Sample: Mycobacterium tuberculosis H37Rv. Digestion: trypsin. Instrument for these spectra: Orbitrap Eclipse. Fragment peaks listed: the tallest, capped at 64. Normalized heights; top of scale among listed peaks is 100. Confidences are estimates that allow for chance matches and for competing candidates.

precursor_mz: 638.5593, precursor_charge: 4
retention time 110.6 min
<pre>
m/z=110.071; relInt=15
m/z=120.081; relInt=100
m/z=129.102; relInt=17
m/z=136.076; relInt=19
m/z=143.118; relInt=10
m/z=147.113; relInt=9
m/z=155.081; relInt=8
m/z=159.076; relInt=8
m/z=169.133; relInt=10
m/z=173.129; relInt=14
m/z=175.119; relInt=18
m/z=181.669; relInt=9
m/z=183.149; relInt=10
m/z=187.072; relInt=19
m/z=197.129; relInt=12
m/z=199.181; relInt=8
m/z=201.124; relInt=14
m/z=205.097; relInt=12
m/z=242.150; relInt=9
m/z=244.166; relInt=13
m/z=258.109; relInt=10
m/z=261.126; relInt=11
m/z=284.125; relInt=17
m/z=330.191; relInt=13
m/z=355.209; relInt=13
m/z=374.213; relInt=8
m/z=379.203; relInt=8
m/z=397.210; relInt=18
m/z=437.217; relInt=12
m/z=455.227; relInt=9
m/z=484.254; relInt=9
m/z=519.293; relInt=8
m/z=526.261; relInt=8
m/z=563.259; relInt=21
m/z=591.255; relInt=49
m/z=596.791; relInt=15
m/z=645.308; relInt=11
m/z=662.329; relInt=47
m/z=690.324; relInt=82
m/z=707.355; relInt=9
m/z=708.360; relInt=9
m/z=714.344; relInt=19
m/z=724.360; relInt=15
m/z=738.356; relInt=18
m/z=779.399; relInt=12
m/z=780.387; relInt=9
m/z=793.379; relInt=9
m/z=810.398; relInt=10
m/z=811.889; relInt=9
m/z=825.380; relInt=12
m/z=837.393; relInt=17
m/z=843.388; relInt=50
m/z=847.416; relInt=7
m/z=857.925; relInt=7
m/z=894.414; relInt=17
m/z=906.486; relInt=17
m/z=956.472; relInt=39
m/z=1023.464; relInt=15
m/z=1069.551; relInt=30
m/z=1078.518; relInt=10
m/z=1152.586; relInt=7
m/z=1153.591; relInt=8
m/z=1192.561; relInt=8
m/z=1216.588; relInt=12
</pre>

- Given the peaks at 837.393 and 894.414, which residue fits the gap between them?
  gap=57.021; residue=glycine (G); residue mass=57.021

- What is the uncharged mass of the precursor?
  Evaluating 4 × (m/z − 1.00728) gives 2550.208 Da.

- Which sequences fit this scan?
  DRDGFVFGEAGALM(+15.99)LIETEEHAK
Estimated confidence: very strong
Runners-up: none close

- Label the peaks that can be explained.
  y1 (147.113); y3 (355.209); y4 (484.254); y6 (714.344); y7 (843.388); y8 (956.472); y9 (1069.551); y10 (1216.588); y16^2 (857.925); b5 (591.255); b6 (690.324); b7 (837.393); b8 (894.414); b9 (1023.464); y1-18 (129.102); y2-17 (201.124); y7-18 (825.380); y10-64 (1152.586); a5 (563.259); a6 (662.329); int GE-28 (159.076); int GE (187.072); int GF (205.097); int GAL (242.150); int GEA (258.109); int LM(+15.99) (261.126); int LM(+15.99)L (374.213); imm(H) (110.071); imm(F) (120.081); y10-64 isotope (1153.591)

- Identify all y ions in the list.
  y1, y3, y4, y6, y7, y8, y9, y10 and y16.

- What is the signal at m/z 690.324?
  At m/z 690.324 the ion is b6, which denotes the first 6 residues (DRDGFV), charge 1+.